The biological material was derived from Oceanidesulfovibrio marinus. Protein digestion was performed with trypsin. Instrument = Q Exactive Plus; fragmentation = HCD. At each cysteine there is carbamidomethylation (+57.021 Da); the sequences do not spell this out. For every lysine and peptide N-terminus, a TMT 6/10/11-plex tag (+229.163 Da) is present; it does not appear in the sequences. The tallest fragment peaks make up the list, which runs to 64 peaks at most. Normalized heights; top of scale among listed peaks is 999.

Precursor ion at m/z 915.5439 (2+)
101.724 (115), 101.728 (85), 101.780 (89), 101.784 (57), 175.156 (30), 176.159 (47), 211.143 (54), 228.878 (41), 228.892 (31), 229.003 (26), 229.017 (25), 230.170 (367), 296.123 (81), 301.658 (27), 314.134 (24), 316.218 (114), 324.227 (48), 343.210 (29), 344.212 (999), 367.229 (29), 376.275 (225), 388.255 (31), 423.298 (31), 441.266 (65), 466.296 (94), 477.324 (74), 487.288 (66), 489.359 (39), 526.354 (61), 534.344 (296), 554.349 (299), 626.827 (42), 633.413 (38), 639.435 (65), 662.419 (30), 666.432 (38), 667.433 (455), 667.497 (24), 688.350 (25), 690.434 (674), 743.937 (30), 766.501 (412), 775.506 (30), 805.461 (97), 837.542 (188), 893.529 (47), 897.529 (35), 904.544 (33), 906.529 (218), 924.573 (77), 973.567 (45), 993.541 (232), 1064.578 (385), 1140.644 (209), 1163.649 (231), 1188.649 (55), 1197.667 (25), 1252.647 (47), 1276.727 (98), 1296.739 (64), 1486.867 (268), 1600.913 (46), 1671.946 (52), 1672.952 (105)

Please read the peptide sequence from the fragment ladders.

Neutral precursor mass: 1829.073 Da, from m/z 915.5439 at charge 2+.

The y ladder begins at 19.018 (water plus a proton) and is read from the C-terminus:
y1 376.275: +357.257 = K(+229.16)
y2 477.324: +101.049 = T
y3 534.344: +57.020 = G
y4 633.413: +99.069 = V
y5 690.434: +57.021 = G
y6 805.461: +115.027 = D
y8 993.541: +188.080 = a gap consistent with G + M, or S + T
y9 1064.578: +71.037 = A
y10 1163.649: +99.071 = V
y11 1276.727: +113.078 = L/I
y13 1486.867: +210.140 = a gap consistent with L/I + P
From the final y ion to the full peptide (MH+): 343.21 = N with the terminal +229.16

Take a proton (1.007) as the start and read the b series from the N-terminus:
b1 344.212: +343.205 = N with the terminal +229.16
b2 441.266: +97.054 = P
b3 554.349: +113.083 = L/I
b4 667.433: +113.084 = L/I
b5 766.501: +99.068 = V
b6 837.542: +71.041 = A
b7 924.573: +87.031 = S
b9 1140.644: +216.071 = a gap consistent with D + T, or E + S
b10 1197.667: +57.023 = G
b11 1296.739: +99.072 = V
From the final b ion to the whole peptide (MH+ minus water): 515.33 = unidentified residues

Across the two ladders, b 924.573 to the complement of y 805.461: 101.05 = T

The matched peptide is NPLLVASTDGVGTK, calculated mass 1829.066 Da. The ladders do not distinguish L from I.

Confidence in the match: confident
Peak annotations: b1 at 344.21; y5 at 690.43; b4 at 667.43; b5 at 766.50; y9 at 1064.58; tag ion at 230.17; b3 at 554.35; y3 at 534.34; y13 at 1486.87; y8 at 993.54; y10 at 1163.65; y1 at 376.28; prec-H2O^2 at 906.53; b9 at 1140.64; b6 at 837.54; a1 at 316.22; y11 at 1276.73; y6 at 805.46; b7 at 924.57; y2 at 477.32; b2 at 441.27; a4 at 639.44; b11 at 1296.74; a3 at 526.35; internal PL at 211.14; internal PLL at 324.23; y4 at 633.41; internal PLLV at 423.30; y13^2 at 743.94; b10 at 1197.67